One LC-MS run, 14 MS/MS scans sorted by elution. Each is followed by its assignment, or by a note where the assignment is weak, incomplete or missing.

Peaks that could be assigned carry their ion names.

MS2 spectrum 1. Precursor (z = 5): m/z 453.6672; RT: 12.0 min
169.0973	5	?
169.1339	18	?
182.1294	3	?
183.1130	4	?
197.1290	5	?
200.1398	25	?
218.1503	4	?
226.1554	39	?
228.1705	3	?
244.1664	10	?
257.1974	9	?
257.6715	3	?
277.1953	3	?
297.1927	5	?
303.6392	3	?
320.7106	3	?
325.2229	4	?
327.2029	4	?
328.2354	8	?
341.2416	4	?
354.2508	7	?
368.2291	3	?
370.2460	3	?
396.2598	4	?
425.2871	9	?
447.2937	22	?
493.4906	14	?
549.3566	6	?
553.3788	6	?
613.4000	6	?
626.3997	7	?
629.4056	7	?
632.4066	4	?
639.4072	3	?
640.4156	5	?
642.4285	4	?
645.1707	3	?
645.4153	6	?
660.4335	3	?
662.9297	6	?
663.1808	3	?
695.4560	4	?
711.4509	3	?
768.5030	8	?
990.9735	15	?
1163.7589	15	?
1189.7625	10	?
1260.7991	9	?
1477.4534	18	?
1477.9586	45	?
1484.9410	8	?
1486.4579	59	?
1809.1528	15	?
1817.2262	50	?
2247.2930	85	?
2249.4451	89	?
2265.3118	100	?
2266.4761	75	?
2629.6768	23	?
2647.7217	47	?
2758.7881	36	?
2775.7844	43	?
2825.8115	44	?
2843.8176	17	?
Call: none found

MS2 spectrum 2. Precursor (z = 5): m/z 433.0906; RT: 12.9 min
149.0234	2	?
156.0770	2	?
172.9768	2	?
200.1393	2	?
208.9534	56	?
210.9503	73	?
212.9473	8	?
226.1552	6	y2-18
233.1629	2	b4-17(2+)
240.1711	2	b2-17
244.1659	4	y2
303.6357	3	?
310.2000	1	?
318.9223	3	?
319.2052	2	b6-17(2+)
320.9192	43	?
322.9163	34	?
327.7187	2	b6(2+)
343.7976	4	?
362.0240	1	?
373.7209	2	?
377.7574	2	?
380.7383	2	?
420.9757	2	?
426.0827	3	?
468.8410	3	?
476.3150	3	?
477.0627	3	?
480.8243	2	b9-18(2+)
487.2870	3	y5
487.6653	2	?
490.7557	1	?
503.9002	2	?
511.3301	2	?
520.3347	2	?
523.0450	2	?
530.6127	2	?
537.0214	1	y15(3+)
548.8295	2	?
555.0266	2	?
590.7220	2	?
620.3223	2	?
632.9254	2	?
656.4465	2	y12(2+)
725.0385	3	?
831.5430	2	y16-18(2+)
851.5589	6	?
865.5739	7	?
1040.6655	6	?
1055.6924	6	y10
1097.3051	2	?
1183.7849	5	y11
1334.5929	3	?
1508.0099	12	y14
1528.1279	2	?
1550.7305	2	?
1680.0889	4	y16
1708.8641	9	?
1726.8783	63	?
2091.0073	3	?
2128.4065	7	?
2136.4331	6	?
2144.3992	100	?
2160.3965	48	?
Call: KKPKATPVKKAKKKLAATPK
Conf.: good
Alternative assignments: n/a
PTMs: none; Elemental formula: C100H185N29O23; Intensity explained: 9%; Stretches of unproven order: K1-K4, P7-V8, A11-L15, A16-T18, P19-K20

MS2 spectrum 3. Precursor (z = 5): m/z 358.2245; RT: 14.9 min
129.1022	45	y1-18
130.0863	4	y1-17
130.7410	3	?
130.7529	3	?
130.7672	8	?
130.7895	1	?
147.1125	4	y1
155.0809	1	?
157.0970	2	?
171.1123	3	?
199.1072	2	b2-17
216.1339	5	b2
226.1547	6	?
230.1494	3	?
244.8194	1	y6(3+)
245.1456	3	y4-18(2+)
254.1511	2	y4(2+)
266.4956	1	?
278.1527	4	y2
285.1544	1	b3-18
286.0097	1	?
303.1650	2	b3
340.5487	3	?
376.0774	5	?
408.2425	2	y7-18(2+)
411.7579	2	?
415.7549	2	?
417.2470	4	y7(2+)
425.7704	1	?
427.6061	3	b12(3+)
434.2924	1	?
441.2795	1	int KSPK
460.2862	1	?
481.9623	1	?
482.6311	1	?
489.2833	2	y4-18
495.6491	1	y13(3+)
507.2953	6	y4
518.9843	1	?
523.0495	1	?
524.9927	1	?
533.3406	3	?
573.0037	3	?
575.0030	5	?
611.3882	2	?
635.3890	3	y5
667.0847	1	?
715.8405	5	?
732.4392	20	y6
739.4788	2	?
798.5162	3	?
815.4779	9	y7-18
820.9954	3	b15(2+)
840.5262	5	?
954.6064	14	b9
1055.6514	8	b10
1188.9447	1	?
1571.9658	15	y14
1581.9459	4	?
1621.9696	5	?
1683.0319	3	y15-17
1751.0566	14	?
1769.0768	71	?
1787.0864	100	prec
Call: SKSPKKGLKTPKTKMK
Conf.: firm
Alternative assignments: n/a
PTMs: none; Elemental formula: C79H147N23O21S; Intensity explained: 60%; Stretches of unproven order: S1-K2, P4-K9, T13-K14

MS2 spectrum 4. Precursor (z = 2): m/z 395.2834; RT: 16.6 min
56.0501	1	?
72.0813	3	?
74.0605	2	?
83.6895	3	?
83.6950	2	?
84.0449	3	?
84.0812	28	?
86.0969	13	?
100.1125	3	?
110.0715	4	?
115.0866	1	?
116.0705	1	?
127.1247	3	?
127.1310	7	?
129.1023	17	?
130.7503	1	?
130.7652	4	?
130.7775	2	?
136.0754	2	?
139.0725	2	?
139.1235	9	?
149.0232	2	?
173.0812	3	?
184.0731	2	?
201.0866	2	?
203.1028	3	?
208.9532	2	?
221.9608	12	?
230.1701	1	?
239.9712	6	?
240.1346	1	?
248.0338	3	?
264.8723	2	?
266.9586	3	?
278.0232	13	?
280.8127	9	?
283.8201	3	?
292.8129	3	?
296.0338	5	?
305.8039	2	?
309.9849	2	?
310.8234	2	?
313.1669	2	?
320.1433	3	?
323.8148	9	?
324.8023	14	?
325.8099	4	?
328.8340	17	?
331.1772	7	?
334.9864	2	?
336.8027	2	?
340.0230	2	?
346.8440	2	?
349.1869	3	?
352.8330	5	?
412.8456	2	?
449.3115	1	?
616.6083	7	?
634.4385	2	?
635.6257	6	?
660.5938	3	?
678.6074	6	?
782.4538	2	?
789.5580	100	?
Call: no peptide assigned

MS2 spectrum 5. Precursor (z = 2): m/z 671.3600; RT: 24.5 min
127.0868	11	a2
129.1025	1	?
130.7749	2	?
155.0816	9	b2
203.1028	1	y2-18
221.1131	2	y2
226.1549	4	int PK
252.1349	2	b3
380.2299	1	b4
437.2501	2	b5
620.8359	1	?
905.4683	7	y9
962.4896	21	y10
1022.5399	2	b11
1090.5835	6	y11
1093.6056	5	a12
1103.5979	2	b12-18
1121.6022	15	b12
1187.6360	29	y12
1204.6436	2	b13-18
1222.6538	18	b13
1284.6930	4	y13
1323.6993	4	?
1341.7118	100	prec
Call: GPPKGPSRASSVTT
Conf.: firm
Alternative assignments: n/a
PTMs: none; Elemental formula: C56H96N18O20; Intensity explained: 96%; Stretches of unproven order: P6-S11

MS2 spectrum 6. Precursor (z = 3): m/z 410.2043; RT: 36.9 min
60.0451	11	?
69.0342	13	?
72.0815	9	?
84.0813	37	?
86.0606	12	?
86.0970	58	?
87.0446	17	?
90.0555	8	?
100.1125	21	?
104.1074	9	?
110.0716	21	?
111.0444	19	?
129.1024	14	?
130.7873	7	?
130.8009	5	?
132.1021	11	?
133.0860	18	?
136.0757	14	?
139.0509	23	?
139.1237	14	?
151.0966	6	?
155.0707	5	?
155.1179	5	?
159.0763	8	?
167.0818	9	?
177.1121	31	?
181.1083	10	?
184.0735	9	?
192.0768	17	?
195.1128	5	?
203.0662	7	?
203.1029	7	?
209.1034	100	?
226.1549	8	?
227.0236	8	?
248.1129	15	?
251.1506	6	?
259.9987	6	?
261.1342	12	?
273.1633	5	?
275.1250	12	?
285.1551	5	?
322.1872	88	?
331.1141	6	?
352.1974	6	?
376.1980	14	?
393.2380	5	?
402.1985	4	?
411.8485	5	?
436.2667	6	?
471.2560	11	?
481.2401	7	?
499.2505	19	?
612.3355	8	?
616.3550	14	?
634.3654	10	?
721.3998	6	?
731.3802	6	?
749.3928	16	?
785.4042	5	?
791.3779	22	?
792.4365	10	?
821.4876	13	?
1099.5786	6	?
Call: not identified

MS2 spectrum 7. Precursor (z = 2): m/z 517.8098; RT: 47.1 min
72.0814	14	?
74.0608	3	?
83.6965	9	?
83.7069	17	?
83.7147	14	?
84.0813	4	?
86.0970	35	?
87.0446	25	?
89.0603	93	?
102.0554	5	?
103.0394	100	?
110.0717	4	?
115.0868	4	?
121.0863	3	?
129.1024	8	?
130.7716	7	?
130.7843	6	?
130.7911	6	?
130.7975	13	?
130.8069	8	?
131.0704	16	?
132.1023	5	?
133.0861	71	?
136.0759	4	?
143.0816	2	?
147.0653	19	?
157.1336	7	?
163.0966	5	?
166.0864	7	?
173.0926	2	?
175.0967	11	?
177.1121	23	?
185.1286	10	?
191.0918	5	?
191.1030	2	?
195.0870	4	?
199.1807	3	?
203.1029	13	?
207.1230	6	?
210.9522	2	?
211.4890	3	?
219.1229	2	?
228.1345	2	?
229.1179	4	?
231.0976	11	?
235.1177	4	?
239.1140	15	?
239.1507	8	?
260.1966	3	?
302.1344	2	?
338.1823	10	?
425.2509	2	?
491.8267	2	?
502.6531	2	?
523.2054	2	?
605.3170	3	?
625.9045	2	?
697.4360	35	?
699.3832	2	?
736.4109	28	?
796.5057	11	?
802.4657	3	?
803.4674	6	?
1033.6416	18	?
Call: unidentified

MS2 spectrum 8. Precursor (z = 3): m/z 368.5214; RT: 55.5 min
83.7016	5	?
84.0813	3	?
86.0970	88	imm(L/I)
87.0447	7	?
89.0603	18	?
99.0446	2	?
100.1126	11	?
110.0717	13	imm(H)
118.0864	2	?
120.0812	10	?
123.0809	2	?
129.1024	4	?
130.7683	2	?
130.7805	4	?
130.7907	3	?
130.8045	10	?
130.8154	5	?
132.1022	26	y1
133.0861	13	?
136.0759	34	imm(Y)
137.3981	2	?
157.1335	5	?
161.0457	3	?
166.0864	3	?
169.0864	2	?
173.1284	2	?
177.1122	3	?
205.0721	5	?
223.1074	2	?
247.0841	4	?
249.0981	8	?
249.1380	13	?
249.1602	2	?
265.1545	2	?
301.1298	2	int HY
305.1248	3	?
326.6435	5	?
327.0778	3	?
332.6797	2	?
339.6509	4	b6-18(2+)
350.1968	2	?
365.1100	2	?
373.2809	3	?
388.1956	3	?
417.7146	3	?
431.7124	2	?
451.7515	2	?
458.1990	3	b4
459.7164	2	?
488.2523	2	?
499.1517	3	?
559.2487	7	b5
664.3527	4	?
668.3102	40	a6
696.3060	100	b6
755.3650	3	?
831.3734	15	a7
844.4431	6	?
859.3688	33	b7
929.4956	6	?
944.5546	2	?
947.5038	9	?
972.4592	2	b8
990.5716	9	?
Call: ARDDTHYLL
Conf.: good
Alternative assignments: n/a
PTMs: none; Elemental formula: C48H74N14O16; Intensity explained: 61%; Stretches of unproven order: A1-D4

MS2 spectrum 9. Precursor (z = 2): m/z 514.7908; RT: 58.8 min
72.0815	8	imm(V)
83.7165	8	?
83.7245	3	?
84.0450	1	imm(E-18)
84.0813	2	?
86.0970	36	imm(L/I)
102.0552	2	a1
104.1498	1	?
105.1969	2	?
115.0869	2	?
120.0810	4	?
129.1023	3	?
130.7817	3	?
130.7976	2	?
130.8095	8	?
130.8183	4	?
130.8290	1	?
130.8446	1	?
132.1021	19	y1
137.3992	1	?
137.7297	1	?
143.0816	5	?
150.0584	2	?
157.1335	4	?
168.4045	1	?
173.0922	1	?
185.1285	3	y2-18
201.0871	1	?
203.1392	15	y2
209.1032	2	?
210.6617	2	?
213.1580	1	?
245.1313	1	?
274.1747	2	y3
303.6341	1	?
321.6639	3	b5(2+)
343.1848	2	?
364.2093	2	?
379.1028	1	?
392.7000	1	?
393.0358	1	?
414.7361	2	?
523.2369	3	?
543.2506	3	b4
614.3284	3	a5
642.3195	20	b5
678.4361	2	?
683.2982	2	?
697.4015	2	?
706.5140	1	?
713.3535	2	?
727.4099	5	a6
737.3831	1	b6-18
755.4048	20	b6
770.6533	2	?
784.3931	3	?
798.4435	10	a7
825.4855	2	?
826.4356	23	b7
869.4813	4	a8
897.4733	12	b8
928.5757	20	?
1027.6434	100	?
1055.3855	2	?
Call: EREQVIAAL
Conf.: good
Alternative assignments: n/a
PTMs: none; Elemental formula: C44H77N13O15; Intensity explained: 46%; Stretches of unproven order: E1-Q4

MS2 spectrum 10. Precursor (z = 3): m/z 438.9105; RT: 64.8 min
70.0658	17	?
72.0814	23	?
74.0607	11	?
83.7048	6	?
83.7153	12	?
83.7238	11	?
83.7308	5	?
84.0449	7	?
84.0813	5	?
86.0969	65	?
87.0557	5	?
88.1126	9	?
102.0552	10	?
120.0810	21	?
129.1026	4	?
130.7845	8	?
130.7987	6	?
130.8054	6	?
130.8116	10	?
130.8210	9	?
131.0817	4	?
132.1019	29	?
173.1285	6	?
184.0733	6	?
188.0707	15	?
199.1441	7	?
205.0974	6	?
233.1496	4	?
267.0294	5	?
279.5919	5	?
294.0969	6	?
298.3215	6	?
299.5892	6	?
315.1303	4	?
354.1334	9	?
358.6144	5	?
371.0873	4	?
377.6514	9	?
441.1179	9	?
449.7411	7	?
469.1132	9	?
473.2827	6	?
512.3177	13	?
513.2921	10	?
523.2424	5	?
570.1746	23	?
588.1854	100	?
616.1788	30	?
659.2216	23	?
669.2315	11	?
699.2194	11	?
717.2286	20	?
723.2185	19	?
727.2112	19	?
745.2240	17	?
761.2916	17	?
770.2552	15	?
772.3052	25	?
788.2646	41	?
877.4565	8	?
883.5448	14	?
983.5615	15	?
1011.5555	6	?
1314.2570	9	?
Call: unknown

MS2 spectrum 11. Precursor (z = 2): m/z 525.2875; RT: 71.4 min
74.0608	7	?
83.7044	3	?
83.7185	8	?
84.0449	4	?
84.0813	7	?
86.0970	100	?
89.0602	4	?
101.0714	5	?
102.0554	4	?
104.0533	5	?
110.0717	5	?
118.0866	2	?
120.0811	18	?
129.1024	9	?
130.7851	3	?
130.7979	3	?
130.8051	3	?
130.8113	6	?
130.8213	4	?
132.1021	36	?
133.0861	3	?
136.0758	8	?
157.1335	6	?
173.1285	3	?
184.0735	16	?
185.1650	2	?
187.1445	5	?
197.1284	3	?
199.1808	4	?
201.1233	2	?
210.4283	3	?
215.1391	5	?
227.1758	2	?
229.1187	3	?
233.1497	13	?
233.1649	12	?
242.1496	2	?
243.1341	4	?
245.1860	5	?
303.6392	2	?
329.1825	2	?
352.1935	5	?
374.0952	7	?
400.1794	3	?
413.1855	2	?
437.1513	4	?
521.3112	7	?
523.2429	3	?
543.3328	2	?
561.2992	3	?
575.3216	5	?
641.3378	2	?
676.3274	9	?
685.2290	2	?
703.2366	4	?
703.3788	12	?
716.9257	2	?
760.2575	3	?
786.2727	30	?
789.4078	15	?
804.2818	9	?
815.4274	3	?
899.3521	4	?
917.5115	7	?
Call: unassigned

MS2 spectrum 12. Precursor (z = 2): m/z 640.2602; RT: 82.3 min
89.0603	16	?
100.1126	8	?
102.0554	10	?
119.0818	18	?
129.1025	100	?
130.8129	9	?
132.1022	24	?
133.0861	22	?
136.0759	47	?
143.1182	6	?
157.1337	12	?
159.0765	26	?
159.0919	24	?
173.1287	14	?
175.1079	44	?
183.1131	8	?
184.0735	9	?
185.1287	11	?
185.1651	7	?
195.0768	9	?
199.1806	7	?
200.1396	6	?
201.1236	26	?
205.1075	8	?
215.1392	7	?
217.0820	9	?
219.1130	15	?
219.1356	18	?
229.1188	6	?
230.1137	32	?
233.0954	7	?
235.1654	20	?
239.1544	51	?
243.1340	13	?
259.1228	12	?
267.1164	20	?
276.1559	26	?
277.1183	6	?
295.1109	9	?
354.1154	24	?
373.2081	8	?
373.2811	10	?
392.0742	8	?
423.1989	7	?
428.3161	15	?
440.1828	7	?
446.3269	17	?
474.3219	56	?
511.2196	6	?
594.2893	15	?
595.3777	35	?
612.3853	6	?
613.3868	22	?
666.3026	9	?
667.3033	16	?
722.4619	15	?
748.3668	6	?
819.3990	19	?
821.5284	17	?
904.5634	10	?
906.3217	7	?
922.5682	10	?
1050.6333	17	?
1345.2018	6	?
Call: none found

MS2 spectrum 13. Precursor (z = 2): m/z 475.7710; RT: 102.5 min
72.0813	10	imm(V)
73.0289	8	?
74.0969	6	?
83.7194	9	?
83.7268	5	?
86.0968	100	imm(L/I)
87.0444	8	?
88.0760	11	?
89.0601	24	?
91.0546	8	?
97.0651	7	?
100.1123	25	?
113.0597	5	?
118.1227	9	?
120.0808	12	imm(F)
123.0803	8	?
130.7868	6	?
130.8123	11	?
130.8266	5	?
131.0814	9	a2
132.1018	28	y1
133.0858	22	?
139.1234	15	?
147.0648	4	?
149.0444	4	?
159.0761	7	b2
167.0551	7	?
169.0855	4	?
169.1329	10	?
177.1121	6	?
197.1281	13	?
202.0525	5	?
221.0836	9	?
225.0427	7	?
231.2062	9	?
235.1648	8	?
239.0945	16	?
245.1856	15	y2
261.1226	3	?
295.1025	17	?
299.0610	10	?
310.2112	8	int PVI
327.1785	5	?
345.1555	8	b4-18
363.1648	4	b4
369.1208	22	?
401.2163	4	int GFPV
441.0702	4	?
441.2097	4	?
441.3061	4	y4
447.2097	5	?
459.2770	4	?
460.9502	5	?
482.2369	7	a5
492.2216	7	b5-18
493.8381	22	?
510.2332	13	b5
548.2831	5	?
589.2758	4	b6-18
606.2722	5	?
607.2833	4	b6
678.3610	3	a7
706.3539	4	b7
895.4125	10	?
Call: SAFGFPVIL
Conf.: good
Alternative assignments: n/a
PTMs: none; Elemental formula: C48H71N9O11; Intensity explained: 38%; Stretches of unproven order: S1-A2, F3-G4

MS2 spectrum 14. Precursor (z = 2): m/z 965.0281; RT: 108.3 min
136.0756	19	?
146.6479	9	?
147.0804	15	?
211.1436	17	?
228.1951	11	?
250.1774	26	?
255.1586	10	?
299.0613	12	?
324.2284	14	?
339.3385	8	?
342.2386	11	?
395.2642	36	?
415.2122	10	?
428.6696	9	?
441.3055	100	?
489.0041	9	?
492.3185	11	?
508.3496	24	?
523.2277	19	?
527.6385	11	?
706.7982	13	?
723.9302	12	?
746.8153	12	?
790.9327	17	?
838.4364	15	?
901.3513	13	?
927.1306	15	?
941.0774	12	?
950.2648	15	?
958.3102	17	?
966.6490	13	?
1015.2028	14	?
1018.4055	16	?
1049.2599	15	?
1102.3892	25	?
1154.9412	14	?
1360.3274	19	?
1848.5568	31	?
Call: no reliable match

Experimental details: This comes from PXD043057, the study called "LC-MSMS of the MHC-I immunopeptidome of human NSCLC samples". Organism(s): Homo sapiens. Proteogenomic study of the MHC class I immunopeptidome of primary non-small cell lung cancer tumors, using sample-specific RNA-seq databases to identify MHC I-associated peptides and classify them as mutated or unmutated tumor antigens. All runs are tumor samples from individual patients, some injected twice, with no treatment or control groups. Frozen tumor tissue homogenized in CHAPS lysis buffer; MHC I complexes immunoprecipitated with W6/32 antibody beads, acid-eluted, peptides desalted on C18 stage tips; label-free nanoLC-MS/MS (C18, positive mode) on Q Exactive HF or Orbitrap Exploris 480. Conditions of this sample: material: lung tumor tissue; clinical group: non-small cell lung carcinoma; extract: MHC class I immunoprecipitation (W6/32), eluted peptides. Sample preparation did not include digestion with a protease.